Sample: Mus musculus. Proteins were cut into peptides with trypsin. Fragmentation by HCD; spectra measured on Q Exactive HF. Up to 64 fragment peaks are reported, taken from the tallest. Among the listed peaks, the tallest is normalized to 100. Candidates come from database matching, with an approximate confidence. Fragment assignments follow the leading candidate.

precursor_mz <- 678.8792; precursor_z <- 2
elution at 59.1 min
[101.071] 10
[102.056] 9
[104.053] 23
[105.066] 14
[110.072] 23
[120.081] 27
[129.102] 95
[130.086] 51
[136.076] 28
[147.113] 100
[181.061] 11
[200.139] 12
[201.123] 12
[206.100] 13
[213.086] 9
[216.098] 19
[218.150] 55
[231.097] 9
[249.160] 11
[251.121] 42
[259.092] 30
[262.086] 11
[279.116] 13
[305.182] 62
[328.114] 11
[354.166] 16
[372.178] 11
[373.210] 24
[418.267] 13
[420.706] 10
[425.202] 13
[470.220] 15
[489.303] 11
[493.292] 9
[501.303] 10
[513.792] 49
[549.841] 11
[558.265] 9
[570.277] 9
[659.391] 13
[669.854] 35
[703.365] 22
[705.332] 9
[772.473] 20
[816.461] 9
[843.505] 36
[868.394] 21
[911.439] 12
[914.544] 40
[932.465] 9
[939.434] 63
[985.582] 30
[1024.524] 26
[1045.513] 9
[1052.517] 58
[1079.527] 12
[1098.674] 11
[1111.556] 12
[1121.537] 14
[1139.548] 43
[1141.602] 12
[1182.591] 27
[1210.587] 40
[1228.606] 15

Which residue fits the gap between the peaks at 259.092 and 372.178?
The distance between the peaks is 113.086, which fits the residue mass of leucine or isoleucine (L/I), 113.084.

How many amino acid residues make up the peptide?
A total of 12 residues.

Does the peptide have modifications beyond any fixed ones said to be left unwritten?
No, none to report.

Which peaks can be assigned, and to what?
y1 (147.113) | y5 (659.391) | y6 (772.473) | y7 (843.505) | y8 (914.544) | y9 (985.582) | y9(2+) (493.292) | y10 (1098.674) | y10(2+) (549.841) | b2 (259.092) | b3 (372.178) | y1-H2O (129.102) | y1-NH3 (130.086) | b3-H2O (354.166) | b4-H2O (425.202) | a1 (102.056) | a2 (231.097) | Imm-Q (101.071)

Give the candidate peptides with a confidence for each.
EELAAALQEVRK, 0.99